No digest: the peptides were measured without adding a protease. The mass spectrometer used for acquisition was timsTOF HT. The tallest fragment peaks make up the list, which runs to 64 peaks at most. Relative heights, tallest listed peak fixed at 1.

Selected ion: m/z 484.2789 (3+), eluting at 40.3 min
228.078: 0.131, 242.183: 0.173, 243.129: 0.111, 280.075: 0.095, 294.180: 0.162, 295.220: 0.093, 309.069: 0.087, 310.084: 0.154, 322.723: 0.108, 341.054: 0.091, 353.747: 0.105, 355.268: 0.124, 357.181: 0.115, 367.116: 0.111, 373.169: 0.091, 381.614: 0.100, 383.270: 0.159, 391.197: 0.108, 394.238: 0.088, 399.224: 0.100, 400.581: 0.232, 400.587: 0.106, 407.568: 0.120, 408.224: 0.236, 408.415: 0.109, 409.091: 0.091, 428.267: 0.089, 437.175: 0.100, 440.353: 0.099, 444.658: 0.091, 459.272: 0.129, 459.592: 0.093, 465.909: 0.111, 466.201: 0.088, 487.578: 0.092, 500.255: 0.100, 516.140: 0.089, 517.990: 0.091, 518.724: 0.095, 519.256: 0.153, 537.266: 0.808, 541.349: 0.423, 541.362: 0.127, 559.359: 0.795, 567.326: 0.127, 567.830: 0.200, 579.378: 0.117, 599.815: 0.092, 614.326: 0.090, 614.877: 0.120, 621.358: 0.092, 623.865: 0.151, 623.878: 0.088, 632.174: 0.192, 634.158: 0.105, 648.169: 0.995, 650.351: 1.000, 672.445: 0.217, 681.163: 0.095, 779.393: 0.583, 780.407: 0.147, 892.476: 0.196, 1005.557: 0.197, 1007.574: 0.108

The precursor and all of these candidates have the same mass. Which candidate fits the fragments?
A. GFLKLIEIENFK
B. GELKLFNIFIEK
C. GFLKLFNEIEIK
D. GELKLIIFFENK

A.

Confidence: 90%
Assignments: 294.180 y2, 355.268 LKL internal, 391.197 y3-NH3, 408.224 y3, 428.267 b4-H2O, 519.256 y4-H2O, 537.266 y4, 541.349 b5-H2O, 559.359 b5, 567.326 y9^2, 623.878 y10^2, 650.351 y5, 672.445 b6, 779.393 y6, 892.476 y7, 1005.557 y8